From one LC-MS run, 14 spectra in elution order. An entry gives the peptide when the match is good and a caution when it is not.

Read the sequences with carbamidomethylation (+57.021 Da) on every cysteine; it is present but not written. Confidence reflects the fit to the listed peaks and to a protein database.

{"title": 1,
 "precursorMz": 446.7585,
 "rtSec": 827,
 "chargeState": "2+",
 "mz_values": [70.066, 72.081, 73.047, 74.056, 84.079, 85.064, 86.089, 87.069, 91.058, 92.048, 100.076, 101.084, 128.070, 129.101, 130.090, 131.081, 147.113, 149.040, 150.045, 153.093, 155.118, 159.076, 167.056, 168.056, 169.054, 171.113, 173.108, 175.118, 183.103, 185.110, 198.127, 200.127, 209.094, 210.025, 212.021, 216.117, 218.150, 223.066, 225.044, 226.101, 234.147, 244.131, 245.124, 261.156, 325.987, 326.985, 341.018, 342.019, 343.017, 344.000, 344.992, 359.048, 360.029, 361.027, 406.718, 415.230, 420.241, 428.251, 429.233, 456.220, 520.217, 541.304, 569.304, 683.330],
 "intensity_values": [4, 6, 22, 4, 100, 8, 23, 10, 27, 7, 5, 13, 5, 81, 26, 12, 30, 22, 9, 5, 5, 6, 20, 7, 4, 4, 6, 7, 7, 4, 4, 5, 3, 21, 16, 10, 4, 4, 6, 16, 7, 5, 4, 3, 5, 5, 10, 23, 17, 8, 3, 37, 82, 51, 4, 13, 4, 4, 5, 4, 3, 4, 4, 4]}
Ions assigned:
  147.113 y1
  218.150 y2
  420.241 y4
  129.101 y1-18
  198.127 b2-18
  84.079 immonium K-17
Best match: KSSGITTAK
Match probability: 0.90
Precursor error: -0.1 ppm
Matched intensity: 25%
Bond coverage: 3 of 8
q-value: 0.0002
Order taken from the database: K1-I5

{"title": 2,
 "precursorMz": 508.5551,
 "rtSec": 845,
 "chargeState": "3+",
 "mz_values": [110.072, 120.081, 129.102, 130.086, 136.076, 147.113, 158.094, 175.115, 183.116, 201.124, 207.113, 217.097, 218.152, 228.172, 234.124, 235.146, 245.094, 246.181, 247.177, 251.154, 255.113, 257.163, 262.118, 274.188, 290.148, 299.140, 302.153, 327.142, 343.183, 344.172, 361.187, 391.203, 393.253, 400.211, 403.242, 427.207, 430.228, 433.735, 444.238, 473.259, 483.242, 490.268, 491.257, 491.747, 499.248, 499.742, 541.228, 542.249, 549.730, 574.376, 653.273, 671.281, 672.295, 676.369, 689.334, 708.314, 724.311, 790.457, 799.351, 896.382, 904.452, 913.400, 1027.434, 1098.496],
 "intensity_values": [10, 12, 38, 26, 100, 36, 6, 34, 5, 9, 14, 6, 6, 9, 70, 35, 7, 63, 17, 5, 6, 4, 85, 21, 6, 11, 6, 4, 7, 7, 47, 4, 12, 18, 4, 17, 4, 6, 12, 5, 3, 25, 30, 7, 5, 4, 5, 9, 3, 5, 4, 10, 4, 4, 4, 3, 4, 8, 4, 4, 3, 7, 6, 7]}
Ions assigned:
  290.148 y2
  427.207 y3
  671.281 y5
  799.351 y6
  1027.434 y8
  549.730 y9(2+)
  158.094 y1-17
  653.273 y5-18
  327.142 y5-18(2+)
  541.228 y9-17(2+)
  708.314 b6-17
  235.146 a2
  110.072 immonium H
  136.076 immonium Y
Best match: VYYANNQEDHDR
Match probability: 0.90
Precursor error: -0.1 ppm
Matched intensity: 22%
Bond coverage: 6 of 11
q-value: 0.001
Order taken from the database: V1-Y3, E8-D9, D11-R12

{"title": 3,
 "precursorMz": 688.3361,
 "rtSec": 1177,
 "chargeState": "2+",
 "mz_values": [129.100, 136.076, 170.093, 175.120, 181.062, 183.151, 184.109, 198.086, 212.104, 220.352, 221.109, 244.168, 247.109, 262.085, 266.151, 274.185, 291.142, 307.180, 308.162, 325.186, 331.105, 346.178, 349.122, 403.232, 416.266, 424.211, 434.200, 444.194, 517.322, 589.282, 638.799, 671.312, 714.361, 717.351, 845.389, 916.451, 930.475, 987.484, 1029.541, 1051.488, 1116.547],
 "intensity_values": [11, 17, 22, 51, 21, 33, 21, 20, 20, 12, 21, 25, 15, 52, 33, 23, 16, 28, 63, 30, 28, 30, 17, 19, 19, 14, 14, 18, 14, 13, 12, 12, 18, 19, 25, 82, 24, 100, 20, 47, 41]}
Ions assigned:
  175.120 y1
  416.266 y4
  1051.488 y10
  212.104 b2
  325.186 b3
  987.484 y10-64
  307.180 b3-18
  308.162 b3-17
  184.109 a2
Best match: NPIGSENM[+15.9949]TGLAR
Match probability: 0.90
Precursor error: +1.1 ppm
Matched intensity: 34%
Bond coverage: 4 of 12
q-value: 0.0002
Order taken from the database: N1-P2, G4-T9, G10-A12
Further peaks fit a co-eluting peptide: NM[+15.9949]SIAQQADEVR (2+, m/z 689.32): b2 262.085, y3 403.232, y6 717.351, y8 916.451, y9 1029.541

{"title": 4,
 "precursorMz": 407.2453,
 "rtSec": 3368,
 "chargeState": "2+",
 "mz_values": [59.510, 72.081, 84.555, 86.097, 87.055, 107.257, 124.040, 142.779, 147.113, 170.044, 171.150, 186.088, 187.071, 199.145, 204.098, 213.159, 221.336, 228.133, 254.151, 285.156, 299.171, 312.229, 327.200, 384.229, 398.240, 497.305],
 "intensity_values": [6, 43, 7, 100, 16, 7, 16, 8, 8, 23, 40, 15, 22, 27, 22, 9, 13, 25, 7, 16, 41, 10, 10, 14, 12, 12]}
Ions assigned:
  204.098 y2
  199.145 b2
  312.229 b3
  497.305 b5
  186.088 y2-18
  187.071 y2-17
  299.171 y3-18
  171.150 a2
  398.240 prec-18(2+)
  213.159 internal VI
  228.133 internal IN
  72.081 immonium V
  86.097 immonium L/I
  87.055 immonium N
Best match: VVINAINA
Match probability: 0.95
Precursor error: +0.5 ppm
Matched intensity: 74%
Bond coverage: 4 of 7
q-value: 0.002
Order taken from the database: N4-A5, N7-A8

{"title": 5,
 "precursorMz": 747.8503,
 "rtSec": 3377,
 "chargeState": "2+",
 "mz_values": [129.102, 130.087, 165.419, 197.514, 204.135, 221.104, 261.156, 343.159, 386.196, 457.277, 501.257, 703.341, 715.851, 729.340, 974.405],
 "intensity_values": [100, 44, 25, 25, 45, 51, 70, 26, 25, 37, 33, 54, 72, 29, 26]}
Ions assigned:
  204.135 y2
  261.156 y3
  386.196 b4
  129.102 y1-18
  130.087 y1-17
  703.341 y7-64
  715.851 prec-64(2+)
  343.159 internal DQV
Best match: KGEADQVM[+15.9949]DMLGGK
Match probability: 0.35
Next best: KGEADQVMDM[+15.9949]LGGK (0.20); something else (0.45)

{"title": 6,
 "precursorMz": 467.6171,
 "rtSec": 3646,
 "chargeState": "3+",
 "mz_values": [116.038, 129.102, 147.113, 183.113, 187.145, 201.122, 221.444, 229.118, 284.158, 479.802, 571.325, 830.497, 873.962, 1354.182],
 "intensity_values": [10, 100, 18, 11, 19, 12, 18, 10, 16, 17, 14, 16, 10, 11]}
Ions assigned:
  147.113 y1
  830.497 y7
  479.802 y8(2+)
  229.118 b2
  571.325 b10(2+)
  129.102 y1-18
  201.122 a2
Best match: IDTIKIDVDKIK
Match probability: 0.90
Precursor error: +0.6 ppm
Matched intensity: 66%
Bond coverage: 5 of 11
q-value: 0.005
Order taken from the database: I1-D2, T3-I4, I6-K10

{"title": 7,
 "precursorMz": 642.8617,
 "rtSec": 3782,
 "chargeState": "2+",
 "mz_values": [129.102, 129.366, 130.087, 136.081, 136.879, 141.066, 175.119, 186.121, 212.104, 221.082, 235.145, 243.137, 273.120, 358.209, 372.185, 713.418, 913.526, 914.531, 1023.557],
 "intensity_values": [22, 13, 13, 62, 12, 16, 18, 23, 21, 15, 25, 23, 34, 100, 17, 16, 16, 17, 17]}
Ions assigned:
  358.209 y3
  713.418 y6
  913.526 y8
  273.120 b3
  372.185 b4
  129.102 y1-18
  130.087 y1-17
  141.066 b2-18
  212.104 internal PN
  914.531 y8 M+1
Best match: GTNVSIIELPNK
Match probability: 0.90
Precursor error: +0.3 ppm
Matched intensity: 57%
Bond coverage: 4 of 11
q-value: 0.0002
Order taken from the database: G1-N3, S5-I6, I7-L9, P10-K12

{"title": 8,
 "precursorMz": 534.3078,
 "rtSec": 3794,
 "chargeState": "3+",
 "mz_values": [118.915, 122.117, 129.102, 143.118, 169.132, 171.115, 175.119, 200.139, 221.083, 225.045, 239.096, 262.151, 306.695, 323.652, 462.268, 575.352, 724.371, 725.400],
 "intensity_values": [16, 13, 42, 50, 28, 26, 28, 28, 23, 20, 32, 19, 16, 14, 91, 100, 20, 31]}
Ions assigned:
  175.119 y1
  262.151 y2
  462.268 y4
  575.352 y5
  171.115 b2
  143.118 a2
Best match: AVMKPVEGTILTVSR
Match probability: 0.90
Precursor error: -0.2 ppm
Matched intensity: 53%
Bond coverage: 5 of 14
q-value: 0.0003
Order taken from the database: A1-V2, M3-I10, T12-V13

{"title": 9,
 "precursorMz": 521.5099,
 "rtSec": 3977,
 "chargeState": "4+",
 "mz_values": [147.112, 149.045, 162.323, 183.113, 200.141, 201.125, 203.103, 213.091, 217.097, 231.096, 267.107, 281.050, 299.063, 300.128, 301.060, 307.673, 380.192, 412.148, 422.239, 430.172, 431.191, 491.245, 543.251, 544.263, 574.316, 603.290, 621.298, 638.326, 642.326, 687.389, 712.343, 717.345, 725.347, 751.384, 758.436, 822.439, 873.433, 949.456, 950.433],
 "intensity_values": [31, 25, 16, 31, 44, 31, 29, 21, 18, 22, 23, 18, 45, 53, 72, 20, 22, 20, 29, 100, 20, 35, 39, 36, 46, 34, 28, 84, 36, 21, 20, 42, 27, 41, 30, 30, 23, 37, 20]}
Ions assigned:
  147.112 y1
  422.239 y3
  638.326 y5
  822.439 y7
  430.172 b3
  543.251 b4
  642.326 b5
  574.316 y5-64
  621.298 y5-17
  758.436 y7-64
  712.343 y12-18(2+)
  725.347 b6-18
  380.192 internal EHL
Best match: YEHLVTEFNQALSEM[+15.9949]KK
Match probability: 0.90
Precursor error: +0.6 ppm
Matched intensity: 39%
Bond coverage: 7 of 16
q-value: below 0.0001
Order taken from the database: Y1-H3, T6-Q10, A11-L12, S13-E14, M15-K16

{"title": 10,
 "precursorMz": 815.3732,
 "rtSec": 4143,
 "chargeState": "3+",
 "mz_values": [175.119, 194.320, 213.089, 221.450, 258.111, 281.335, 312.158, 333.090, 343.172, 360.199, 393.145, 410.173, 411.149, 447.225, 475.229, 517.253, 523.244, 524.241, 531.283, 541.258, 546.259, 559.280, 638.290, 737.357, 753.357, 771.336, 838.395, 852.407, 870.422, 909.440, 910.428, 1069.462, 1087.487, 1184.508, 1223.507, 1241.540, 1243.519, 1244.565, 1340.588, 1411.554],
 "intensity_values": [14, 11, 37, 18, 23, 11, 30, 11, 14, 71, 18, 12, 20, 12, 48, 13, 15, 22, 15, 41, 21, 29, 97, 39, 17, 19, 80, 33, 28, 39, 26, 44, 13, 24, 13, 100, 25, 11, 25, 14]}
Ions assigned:
  175.119 y1
  360.199 y3
  475.229 y4
  638.290 y5
  737.357 y6
  838.395 y7
  909.440 y8
  1069.462 y9
  1184.508 y10
  1241.540 y11
  1340.588 y12
  258.111 b2
  559.280 b5
  870.422 b8
  343.172 y3-17
  1223.507 y11-18
  541.258 b5-18
  852.407 b8-18
  1087.487 b10-17
  213.089 internal PD
  312.158 internal PDV
  333.090 internal GDC
  546.259 internal PDVYA
Best match: QETSIPDVYAVGDCATVYDNAR
Match probability: 0.99
Precursor error: +0.7 ppm
Matched intensity: 76%
Bond coverage: 14 of 21
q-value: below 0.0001
Order taken from the database: Q1-E2, T3-I5, P6-V8, Y9-A10, N20-A21

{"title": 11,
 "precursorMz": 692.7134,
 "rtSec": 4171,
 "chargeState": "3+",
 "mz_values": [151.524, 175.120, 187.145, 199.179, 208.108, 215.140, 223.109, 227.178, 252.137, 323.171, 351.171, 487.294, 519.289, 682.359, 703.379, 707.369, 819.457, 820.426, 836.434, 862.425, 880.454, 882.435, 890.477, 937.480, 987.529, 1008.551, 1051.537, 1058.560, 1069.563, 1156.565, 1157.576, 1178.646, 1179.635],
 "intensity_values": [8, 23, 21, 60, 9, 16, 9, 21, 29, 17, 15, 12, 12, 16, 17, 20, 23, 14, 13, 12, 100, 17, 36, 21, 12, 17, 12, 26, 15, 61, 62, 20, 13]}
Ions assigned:
  175.120 y1
  519.289 y5
  682.359 y6
  880.454 y8
  1008.551 y9
  1178.646 y11
  890.477 y17(2+)
  862.425 y8-18
  208.108 b2-18
  351.171 b4-17
  937.480 b10-18
  1051.537 b11-17
  1179.635 b12-17
Best match: QPAAFNGIVGLKPTYGTVSR
Match probability: 0.90
Precursor error: +1.0 ppm
Matched intensity: 39%
Bond coverage: 7 of 19
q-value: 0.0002
Order taken from the database: Q1-A3, A4-V9, G10-L11, P13-T14, G16-S19

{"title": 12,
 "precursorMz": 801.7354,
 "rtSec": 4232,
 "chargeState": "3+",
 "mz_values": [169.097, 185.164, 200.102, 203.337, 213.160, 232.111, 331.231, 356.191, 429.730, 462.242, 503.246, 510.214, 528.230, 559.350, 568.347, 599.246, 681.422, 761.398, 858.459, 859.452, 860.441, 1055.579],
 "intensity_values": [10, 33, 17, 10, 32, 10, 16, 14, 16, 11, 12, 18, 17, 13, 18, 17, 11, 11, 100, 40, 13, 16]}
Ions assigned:
  331.231 y3
  559.350 y5
  761.398 y7
  858.459 y8
  429.730 y8(2+)
  503.246 y9(2+)
  213.160 b2
  568.347 b6
  681.422 b7
  185.164 a2
  200.102 internal AQ
  356.191 internal VAQG
  528.230 internal PSDLD
Best match: LVAQGVICVSEGANM[+15.9949]PSDLDAIK
Match probability: 0.90
Precursor error: +0.9 ppm
Matched intensity: 68%
Bond coverage: 8 of 22
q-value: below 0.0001
Order taken from the database: L1-V2, A3-V6, C8-N14, S17-D18, L19-D20, A21-K23

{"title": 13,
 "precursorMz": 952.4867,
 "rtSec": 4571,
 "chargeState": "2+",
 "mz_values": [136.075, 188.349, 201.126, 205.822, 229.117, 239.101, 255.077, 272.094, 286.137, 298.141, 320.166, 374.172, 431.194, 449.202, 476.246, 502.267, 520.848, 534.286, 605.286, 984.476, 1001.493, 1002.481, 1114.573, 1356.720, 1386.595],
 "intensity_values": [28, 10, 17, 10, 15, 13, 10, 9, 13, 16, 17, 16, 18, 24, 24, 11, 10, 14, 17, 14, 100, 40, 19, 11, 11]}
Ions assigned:
  476.246 y4
  605.286 y5
  1001.493 y9
  1114.573 y10
  1356.720 y12
  229.117 b2
  449.202 b4
  984.476 y9-17
  374.172 b3-18
  431.194 b4-18
  201.126 a2
  286.137 internal GVE
  298.141 internal PEA
  136.075 immonium Y
Best match: EVYGVELIPEAVENSQK
Match probability: 0.90
Precursor error: +0.7 ppm
Matched intensity: 68%
Bond coverage: 7 of 16
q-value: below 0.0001
Order taken from the database: E1-V2, Y3-G4, E6-L7, P9-V12, N14-K17

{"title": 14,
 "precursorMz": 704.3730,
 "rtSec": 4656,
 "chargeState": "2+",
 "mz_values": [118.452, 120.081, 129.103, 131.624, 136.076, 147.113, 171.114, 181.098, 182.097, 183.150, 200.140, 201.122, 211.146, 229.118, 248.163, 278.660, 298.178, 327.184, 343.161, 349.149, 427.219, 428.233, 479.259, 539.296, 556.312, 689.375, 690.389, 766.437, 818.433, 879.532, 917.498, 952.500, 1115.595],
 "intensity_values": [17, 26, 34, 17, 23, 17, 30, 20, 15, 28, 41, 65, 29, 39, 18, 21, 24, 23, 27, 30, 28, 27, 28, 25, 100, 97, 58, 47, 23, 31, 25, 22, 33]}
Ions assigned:
  147.113 y1
  248.163 y2
  952.500 y8
  229.118 b2
  343.161 b3
  129.103 y1-18
  201.122 a2
  120.081 immonium F
Best match: VENIEEFLSVTK
Match probability: 0.90
Precursor error: +1.5 ppm
Matched intensity: 23%
Bond coverage: 5 of 11
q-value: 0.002
Order taken from the database: V1-E2, E5-V10
Further peaks fit a co-eluting peptide: KAEINPLILPTVEPLSTSGK (3+, m/z 703.07): b2 200.140, b5 556.312, b8 879.532, y9 917.498, y11 1115.595

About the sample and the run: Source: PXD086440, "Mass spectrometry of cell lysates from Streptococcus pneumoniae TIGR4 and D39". The study covers Streptococcus pneumoniae TIGR4 and Streptococcus pneumoniae D39. Recorded for this sample: strain: TIGR4; genotype: wild type; material: cell lysate; extract: size-exclusion fractions 4-5, >10 kDa, SDS-PAGE band. Digestion enzyme: trypsin. Which instrument? Q Exactive HF.